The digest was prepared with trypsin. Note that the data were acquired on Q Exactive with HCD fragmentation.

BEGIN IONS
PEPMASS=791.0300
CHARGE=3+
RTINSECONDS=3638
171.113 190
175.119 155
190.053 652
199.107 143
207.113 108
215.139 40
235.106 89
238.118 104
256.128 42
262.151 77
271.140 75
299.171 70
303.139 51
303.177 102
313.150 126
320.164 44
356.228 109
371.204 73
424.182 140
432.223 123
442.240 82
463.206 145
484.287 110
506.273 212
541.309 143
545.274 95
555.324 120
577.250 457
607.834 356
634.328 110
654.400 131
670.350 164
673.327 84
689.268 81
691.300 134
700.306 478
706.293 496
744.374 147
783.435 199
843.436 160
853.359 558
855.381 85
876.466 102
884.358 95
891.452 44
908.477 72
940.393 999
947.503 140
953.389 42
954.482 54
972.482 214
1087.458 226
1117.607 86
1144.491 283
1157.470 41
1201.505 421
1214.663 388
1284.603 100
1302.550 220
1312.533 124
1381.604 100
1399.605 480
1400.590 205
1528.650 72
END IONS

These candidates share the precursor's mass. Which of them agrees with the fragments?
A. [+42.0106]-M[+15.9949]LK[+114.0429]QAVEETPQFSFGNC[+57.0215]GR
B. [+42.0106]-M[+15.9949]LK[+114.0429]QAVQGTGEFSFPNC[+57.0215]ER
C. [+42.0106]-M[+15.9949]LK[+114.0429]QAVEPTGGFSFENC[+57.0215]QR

C, [+42.0106]-M[+15.9949]LK[+114.0429]QAVEPTGGFSFENC[+57.0215]QR. b and y ion matches: 11 for A, 9 for B and 21 for C.

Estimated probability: 99%
Fragment ions:
mz,ion
940.393,y7
190.053,b1
853.359,y6
706.293,y5
1399.605,y12
700.306,y12^2
577.250,y4
1201.505,y10
1144.491,y9
1087.458,y8
1302.550,y11
972.482,b7
171.113,AV internal
843.436,b6
175.119,y1
744.374,b5
463.206,y3
541.309,K[+114.0429]QAV internal
199.107,PT internal
691.300,y12-18^2
313.150,PTGG internal
555.324,LK[+114.0429]QA internal
484.287,LK[+114.0429]Q internal
356.228,LK[+114.0429] internal
207.113,FS-28 internal
238.118,PTG-18 internal
303.177,y2
1381.604,y12-18
545.274,b3
235.106,FS internal
673.327,b4
442.240,K[+114.0429]QA internal
689.268,y5-17
371.204,K[+114.0429]Q internal
908.477,b7-64
1528.650,y13
299.171,QAV internal
303.139,b2
256.128,PTG internal